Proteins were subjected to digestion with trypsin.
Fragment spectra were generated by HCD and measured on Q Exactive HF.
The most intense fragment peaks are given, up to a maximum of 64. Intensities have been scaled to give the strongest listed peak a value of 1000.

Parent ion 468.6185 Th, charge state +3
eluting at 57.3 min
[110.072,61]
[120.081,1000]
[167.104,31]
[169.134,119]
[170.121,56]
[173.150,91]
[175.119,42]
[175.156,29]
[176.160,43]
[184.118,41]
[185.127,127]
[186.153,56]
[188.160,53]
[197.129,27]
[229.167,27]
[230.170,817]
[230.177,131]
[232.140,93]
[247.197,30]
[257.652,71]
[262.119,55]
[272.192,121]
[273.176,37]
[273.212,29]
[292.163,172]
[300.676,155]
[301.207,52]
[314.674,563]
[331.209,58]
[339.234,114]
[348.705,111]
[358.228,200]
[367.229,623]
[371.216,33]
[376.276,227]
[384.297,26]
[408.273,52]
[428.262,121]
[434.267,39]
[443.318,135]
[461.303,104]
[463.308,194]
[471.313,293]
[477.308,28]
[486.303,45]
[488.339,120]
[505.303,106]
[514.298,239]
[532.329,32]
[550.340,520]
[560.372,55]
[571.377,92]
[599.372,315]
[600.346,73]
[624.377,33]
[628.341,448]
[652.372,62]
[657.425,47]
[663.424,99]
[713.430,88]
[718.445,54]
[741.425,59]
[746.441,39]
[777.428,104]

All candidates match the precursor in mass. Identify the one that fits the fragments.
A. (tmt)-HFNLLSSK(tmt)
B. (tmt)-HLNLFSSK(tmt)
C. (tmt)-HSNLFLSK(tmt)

Answer: A ((tmt)-HFNLLSSK(tmt)). Tally of matched b and y ions: 12 for A, 5 for B and 4 for C.

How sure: almost certain, 99%
What each peak is:
H immonium 110.072
F immonium 120.081
b1^2 184.118
whole tag 230.170
b2^2 257.652
internal FN 262.119
b3^2 314.674
a1 339.234
b1 367.229
b4^2 371.216
y1 376.276
y2 463.308
a2 486.303
b2 514.298
y3-H2O 532.329
y3 550.340
a3 600.346
b3 628.341
y4 663.424
a4 713.430
b4 741.425